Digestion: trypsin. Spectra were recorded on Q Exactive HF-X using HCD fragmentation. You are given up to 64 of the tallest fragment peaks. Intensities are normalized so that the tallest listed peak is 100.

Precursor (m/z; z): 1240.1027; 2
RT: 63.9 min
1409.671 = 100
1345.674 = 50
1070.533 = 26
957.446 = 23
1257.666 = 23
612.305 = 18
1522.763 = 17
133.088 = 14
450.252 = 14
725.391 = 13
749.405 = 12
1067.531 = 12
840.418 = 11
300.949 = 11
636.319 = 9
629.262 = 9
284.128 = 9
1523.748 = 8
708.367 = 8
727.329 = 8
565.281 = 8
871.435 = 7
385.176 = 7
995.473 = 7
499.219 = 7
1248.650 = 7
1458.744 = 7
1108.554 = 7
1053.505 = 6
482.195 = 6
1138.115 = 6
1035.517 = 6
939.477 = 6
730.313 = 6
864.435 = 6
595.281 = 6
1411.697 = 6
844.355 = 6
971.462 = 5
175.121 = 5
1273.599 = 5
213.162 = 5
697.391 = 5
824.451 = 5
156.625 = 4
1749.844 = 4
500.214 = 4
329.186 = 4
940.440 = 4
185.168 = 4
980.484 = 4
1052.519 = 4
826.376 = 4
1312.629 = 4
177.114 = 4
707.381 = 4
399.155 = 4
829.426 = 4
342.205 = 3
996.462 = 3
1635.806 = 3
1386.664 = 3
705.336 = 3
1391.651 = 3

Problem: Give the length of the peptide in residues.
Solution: The peptide is 22 residues long.

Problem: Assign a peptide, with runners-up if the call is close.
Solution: VMDPGETNLLPGM(+15.99)LMDIADFQR
Conf.: 99%
Lower-ranked matches: none close

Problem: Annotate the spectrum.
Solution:
* 175.121 = y1
* 284.128 = internal PGE
* 329.186 = internal TNL
* 385.176 = internal PGET
* 399.155 = internal DPGE
* 450.252 = y3
* 499.219 = internal PGETN
* 500.214 = b5
* 565.281 = y4
* 612.305 = internal PGETNL
* 629.262 = b6
* 636.319 = y5
* 705.336 = y12^2+
* 730.313 = b7
* 749.405 = y6
* 844.355 = b8
* 864.435 = y7
* 957.446 = b9
* 995.473 = y8
* 1052.519 = b10-18
* 1053.505 = b10-17
* 1067.531 = y19^2+
* 1070.533 = b10
* 1108.554 = y9
* 1312.629 = y11
* 1345.674 = y12-64
* 1391.651 = y12-18
* 1409.671 = y12
* 1522.763 = y13

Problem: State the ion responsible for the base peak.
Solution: What appears at m/z 1409.671 is y12, namely the last 12 residues (PGMLMDIADFQR), charge 1+.

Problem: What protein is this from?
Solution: DNA-directed RNA polymerase subunit beta' (rpoC, A0AB35G0Q7, Leuconostoc gelidum), residues 1083 to 1104.

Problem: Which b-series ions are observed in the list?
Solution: b5, b6, b7, b8, b9 and b10.

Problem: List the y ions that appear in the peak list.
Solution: y1, y3, y4, y5, y6, y7, y8, y9, y11, y12, y13 and y19.